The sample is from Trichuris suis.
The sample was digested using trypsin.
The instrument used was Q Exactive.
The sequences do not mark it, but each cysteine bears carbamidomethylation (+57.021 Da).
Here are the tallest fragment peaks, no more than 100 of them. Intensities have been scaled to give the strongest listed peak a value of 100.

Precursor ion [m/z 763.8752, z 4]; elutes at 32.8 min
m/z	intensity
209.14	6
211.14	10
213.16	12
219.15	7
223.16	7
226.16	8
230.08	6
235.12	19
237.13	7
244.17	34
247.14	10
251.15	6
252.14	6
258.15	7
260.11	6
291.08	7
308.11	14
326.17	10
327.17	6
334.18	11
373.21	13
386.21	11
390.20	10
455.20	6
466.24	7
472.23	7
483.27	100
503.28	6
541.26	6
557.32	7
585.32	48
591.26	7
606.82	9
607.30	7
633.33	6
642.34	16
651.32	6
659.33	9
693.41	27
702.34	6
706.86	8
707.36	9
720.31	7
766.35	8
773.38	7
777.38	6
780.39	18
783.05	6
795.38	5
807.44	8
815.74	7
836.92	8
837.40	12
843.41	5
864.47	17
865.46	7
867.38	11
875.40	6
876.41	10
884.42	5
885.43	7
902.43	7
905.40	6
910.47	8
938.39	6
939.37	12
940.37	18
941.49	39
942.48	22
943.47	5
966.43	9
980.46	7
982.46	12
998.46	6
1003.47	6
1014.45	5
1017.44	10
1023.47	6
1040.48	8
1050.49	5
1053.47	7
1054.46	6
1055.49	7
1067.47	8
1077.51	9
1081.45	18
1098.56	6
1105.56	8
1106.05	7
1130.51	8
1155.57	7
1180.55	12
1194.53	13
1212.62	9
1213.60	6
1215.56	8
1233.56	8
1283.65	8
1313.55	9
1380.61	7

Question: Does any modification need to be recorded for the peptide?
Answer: Modifications to report: none.

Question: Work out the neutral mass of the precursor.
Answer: By the relation M = (m/z − 1.00728) × 4, M is 3051.472 Da.

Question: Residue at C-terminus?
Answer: Arginine (R)

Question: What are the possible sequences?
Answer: FCSLTPHSTTTFLFEAGGPHGNPIPPGGR - 99%

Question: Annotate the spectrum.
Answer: 483.27 (y5), 693.41 (y7), 780.39 (y16 2+), 864.47 (y9), 642.34 (y14 2+), 308.11 (b2), 1180.55 (b22 2+), 386.21 (y4), 876.41 (b15-H2O 2+), 1212.62 (y13), 606.82 (y13 2+), 707.36 (y15 2+ isotope), 1215.56 (b11-H2O), 706.86 (y15 2+), 807.44 (y8), 1105.56 (y22 2+), 1233.56 (b11), 910.47 (y18 2+), 1283.65 (y14), 836.92 (y17 2+), 1380.61 (b12), 466.24 (y5-NH3), 591.26 (b5-H2O), 1213.60 (y24-H2O 2+), 1098.56 (y11), 252.14 (internal PPG), 783.05 (y23 3+)

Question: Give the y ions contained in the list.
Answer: y4, y5, y7, y8, y9, y11, y13, y14, y15, y16, y17, y18, y22 and y23.

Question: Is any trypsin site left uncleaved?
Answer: None.

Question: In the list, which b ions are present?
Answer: b2, b11, b12 and b22.